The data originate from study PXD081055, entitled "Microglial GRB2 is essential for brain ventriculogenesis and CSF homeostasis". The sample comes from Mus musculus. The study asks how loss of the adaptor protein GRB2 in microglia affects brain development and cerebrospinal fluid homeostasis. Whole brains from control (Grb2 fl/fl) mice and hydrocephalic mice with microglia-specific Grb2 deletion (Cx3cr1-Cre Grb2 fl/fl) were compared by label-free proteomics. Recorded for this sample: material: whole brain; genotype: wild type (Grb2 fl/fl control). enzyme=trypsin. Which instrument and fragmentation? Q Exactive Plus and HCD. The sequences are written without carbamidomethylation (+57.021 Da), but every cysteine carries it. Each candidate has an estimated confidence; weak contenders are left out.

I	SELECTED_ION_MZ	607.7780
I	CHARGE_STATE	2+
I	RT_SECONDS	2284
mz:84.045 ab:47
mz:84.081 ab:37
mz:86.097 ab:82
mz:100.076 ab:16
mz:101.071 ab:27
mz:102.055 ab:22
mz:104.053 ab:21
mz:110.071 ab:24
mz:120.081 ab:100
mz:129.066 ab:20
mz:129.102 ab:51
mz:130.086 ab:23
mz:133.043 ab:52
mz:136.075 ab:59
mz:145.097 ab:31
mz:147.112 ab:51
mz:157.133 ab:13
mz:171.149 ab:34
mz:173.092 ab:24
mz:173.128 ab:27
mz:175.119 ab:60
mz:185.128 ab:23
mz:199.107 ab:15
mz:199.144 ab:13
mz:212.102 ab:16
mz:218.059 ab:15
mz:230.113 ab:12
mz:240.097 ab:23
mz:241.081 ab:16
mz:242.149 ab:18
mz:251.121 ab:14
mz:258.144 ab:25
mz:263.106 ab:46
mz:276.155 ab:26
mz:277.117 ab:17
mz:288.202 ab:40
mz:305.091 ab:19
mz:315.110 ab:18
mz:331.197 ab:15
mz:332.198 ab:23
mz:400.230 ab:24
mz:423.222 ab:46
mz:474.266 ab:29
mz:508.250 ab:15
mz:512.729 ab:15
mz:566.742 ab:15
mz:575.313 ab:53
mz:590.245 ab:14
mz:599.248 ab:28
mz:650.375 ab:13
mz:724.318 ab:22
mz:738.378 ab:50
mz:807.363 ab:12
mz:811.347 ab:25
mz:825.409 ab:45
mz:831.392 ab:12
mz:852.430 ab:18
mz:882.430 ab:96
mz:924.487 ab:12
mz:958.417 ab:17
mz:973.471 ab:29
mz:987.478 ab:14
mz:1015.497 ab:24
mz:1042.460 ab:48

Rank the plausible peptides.
* ATCGSYTGELR: secure

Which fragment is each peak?
882.430 y8 | 86.097 immonium L/I | 175.119 y1 | 136.075 immonium Y | 575.313 y5 | 133.043 immonium C(cam) | 738.378 y6 | 1042.460 y9 | 84.045 immonium E-H2O | 825.409 y7 | 288.202 y2 | 145.097 a2 | 474.266 y4 | 173.092 b2 | 102.055 immonium E | 305.091 internal-CGS | 315.110 b3-H2O | 512.729 y9-H2O(2+)

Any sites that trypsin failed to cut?
Count: 0.

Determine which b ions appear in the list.
b2.

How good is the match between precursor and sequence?
Since the calculated m/z is 607.7771, the error works out to +1.4 ppm.

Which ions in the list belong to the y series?
y1, y2, y4, y5, y6, y7, y8 and y9.